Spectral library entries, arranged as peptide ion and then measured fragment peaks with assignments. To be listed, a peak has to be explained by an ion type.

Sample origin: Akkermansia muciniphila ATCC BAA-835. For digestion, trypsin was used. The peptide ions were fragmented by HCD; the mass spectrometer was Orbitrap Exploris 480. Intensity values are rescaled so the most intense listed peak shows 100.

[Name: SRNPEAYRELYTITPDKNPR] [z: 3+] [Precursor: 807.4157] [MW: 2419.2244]
#Mass  Intensity  ion
175.120  5  y1
227.115  6  b2-17
244.141  4  b2
272.173  5  y2
358.185  6  b3
487.746  5  b8^2
514.309  68  y4
552.267  5  b9^2
584.282  6  b5
608.807  4  b10^2
726.386  11  y6
788.408  7  b13-18^2
797.403  11  b13^2
801.742  62  prec-17^3
827.442  6  y7
847.935  6  b14^2
918.993  10  y15^2
940.535  4  y8
953.969  100  b16^2
1032.035  20  y17^2
1041.561  4  y9
1075.044  11  b18^2
1089.064  17  y18^2
1317.734  4  y11
Confidence in the match: 99%

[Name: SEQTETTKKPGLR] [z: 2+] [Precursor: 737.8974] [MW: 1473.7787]
#Mass  Intensity  ion
101.071  19  imm(Q)
175.119  18  y1
189.087  12  a2
212.103  3  internal-QT-18
217.082  15  b2
230.113  5  internal-QT
257.196  3  internal-KK
258.109  3  internal-EQ
345.140  17  b3
345.226  4  y3
425.251  4  y4-17
428.179  8  b4-18
429.163  3  b4-17
442.277  100  y4
446.187  15  b4
450.786  5  y8^2
515.308  7  y9^2
557.224  10  b5-18
565.829  28  y10^2
570.372  43  y5
575.231  8  b5
620.853  19  y11-18^2
621.347  33  y11-17^2
629.858  51  y11^2
658.269  6  b6-18
676.274  7  b6
694.381  11  y12^2
698.466  25  y6
728.891  64  prec-18^2
759.318  7  b7-18
777.328  3  b7
799.517  31  y7
900.562  61  y8
905.418  3  b8
1011.588  3  y9-18
1015.502  5  b9-18
1029.604  36  y9
1033.514  35  b9
1112.639  4  y10-18
1130.651  45  y10
1241.680  3  y11-17
1258.709  10  y11
1300.676  6  b12
Confidence in the match: 99%

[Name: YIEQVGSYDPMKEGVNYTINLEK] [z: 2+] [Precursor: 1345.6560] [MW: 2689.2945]
#Mass  Intensity  ion
136.076  13  imm(Y)
147.113  12  y1
228.134  17  internal-QV
240.098  13  internal-EQ-18
249.160  44  a2
258.109  24  internal-EQ
258.145  15  y2-18
276.156  22  y2
277.154  41  b2
339.167  10  internal-EQV-18
357.175  22  internal-EQV
371.192  14  internal-IEQ
389.240  36  y3
406.197  30  b3
470.261  10  internal-IEQV
486.255  16  y4-17
503.283  98  y4
534.256  73  b4
605.329  27  a5
633.326  60  b5
690.345  15  b6
717.415  39  y6
777.377  19  b7
818.422  14  y14^2
880.480  21  y7
940.443  13  b8
994.521  37  y8
1029.491  33  y18^2
1055.470  68  b9
1079.039  20  y19^2
1134.555  23  y20-17^2
1143.065  22  y20^2
1150.608  39  y10
1199.078  15  b21-18^2
1207.583  27  y21^2
1208.085  65  b21^2
1279.654  28  y11
1336.662  24  prec-18^2
1337.154  80  prec-17^2
1407.745  16  y12
1540.701  15  b13
1618.822  11  y14-17
1635.843  100  y14
1750.878  17  y15
Confidence in the match: 99%

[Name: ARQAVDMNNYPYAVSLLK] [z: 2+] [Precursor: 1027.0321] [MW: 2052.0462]
#Mass  Intensity  ion
129.102  34  y1-18
130.086  9  y1-17
136.075  12  imm(Y)
147.113  29  y1
233.130  9  internal-YP-28
260.197  37  y2
261.123  12  internal-YP
332.161  25  internal-PYA
373.280  18  y3
427.249  9  b4
460.314  51  y4
518.260  12  internal-PYAVS
526.312  16  b5
559.381  15  y5
582.266  27  b10^2
630.422  12  y6
630.793  11  b11^2
641.337  57  b6
712.319  11  b12^2
712.824  14  b12^2 13C
739.328  10  b13-17^2
747.842  31  b13^2
797.381  13  b14^2
831.889  17  b15-18^2
832.386  26  b15-17^2
840.891  12  b15^2
841.395  16  b15^2 13C
890.539  33  y8
1000.458  25  b9
1018.031  17  prec-18^2
1018.525  33  prec-17^2
1135.531  24  a10
1163.525  100  b10
1412.719  16  y12
1423.651  12  b12
1494.685  16  b13
1593.756  17  b14
1594.759  19  b14 13C
Confidence in the match: 99%

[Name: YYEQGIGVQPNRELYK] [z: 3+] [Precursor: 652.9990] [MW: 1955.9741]
#Mass  Intensity  ion
101.071  5  imm(Q)
102.055  2  imm(E)
129.102  18  y1-18
130.086  6  y1-17
136.075  100  imm(Y)
147.113  11  y1
240.098  4  internal-EQ-18
258.108  4  internal-EQ
265.118  5  internal-YE-28
293.112  4  internal-YE
297.120  5  internal-EQG-18
299.138  70  a2
310.176  11  y2
315.129  4  internal-EQG
327.133  17  b2
382.207  5  internal-GVQP
423.259  3  y3
456.174  5  b3
460.254  4  y7^2
515.769  3  y8-17^2
524.280  3  y8^2
602.326  19  y10^2
658.871  6  y11^2
687.380  27  y12^2
742.402  7  y13-18^2
742.897  16  y13-17^2
751.409  17  y13^2
806.924  15  y14-18^2
815.930  40  y14^2
897.464  16  y15^2
901.491  3  y7-18
902.472  4  y7-17
919.498  28  y7
1030.537  3  y8-17
1047.562  11  y8
1146.621  3  y9
1203.646  14  y10
1373.746  4  y12
Confidence in the match: 99%